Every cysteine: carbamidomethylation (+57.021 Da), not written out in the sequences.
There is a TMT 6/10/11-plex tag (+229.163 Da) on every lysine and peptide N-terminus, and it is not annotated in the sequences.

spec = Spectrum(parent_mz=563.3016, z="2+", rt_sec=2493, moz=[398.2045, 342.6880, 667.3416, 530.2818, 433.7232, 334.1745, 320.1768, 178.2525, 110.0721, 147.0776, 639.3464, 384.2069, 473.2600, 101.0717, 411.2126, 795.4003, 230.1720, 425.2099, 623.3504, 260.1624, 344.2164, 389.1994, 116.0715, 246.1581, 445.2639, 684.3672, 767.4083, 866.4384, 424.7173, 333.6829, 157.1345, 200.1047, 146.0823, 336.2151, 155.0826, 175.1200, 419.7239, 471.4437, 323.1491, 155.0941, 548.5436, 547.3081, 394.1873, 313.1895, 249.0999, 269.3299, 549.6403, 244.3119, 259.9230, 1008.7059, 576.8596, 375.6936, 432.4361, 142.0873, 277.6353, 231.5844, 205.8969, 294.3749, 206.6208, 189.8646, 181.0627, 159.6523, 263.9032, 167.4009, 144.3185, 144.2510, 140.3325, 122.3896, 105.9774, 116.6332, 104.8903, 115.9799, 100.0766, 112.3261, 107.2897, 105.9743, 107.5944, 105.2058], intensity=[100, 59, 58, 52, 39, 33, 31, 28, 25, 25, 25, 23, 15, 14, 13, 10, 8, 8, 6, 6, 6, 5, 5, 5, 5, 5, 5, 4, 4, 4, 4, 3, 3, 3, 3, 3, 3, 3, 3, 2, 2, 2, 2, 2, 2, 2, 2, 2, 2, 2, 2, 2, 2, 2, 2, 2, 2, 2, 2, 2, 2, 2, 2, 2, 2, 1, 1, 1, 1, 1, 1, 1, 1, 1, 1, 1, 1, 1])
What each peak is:
mz,ion
147.0776,y(1) +Q
260.1624,y(2) +I
344.2164,b(1) +N
473.2600,b(2) +E
530.2818,b(3) +G
667.3416,b(4) +H
334.1745,b(4) 2+
795.4003,b(5) +Q
398.2045,b(5) 2+
866.4384,b(6) +A
433.7232,b(6) 2+
313.1895,y(3)-H2O
389.1994,b(5)-H2O 2+
424.7173,b(6)-H2O 2+
425.2099,b(6)-NH3 2+
445.2639,a(2)
639.3464,a(4)
767.4083,a(5)
200.1047,internal-QA
323.1491,internal-GHQ
394.1873,internal-GHQA
101.0717,immonium Q
110.0721,immonium H
230.1720,whole tag
Rank 1: NEGHQAIQ
Est. probability: 99%
Modified residues: only the fixed ones; Chemical formula: C44[13C]4H77N14[15N]O16; Matched intensity: 64%; Backbone bonds with an ion: 7 of 7; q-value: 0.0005; Order taken from the database: none

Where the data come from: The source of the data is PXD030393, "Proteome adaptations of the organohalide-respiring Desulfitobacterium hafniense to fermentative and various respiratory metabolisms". Sample species: Desulfitobacterium hafniense DCB-2. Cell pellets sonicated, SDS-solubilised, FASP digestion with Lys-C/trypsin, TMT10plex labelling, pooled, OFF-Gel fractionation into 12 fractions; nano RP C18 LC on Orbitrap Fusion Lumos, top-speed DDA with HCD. Sample details: strain: DCB-2; material: cells; extract: OFF-Gel peptide fraction; fraction: 04. Digest: trypsin. Peptides were fragmented with HCD and the spectra were recorded on Orbitrap Fusion Lumos.